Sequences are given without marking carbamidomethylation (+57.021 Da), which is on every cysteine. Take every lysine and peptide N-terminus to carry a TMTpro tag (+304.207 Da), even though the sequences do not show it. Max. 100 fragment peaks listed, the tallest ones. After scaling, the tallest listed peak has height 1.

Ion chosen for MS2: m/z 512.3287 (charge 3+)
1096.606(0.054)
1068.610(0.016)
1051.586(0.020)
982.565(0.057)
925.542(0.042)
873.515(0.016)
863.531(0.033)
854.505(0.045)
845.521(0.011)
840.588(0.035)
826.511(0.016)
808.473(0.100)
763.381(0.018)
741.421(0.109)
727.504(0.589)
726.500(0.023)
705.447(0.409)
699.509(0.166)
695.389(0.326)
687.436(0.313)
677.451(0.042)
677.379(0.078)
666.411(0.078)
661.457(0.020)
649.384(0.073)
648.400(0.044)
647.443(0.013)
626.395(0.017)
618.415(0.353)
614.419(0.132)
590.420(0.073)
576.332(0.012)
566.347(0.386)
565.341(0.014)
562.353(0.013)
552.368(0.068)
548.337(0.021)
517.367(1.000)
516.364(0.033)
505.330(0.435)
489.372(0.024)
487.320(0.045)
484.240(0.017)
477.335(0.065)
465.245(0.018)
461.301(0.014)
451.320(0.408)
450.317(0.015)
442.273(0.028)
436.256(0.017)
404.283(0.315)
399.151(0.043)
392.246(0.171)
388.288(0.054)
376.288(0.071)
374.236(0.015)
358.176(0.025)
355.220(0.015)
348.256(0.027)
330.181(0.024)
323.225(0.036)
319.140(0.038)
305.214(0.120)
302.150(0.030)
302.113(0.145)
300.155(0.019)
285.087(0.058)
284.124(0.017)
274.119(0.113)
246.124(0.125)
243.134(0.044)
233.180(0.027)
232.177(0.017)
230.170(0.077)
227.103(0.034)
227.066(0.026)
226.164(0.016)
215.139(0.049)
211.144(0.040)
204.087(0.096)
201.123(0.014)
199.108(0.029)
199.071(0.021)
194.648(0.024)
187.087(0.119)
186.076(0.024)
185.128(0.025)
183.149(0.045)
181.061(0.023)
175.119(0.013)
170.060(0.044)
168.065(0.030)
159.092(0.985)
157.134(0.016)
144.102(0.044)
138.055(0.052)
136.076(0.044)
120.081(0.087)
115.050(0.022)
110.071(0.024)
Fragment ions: 451.32 = y(1) +K, 226.16 = y(1)++, 566.35 = y(2) +D, 695.39 = y(3) +E, 808.47 = y(4) +L, 404.28 = b(1) +V, 517.37 = b(2) +L, 614.42 = b(3) +P, 727.50 = b(4) +L, 840.59 = b(5) +L, 548.34 = y(2)-H2O, 677.38 = y(3)-H2O, 376.29 = a(1), 489.37 = a(2), 699.51 = a(4), 305.21 = intact tag
Likeliest peptide: VLPLLEDK 99%
Modifications: only the fixed ones
Chemical formula: C59[13C]14H125N11[15N]4O19
Precursor mass error: +1.0 ppm
Explained intensity: 40%
Peptide ends: one end was not made by the enzyme

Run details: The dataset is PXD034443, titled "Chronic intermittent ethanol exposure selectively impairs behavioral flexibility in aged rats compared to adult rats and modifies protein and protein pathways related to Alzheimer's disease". The sample material stems from Rattus norvegicus. The sample: material: hippocampus; time: young adult (8 weeks old at start); tmt mix: ethanol gavage and water gavage rats; fraction: 12. The protein sample was treated with trypsin for digestion. Tandem mass spectra were obtained on Q Exactive HF.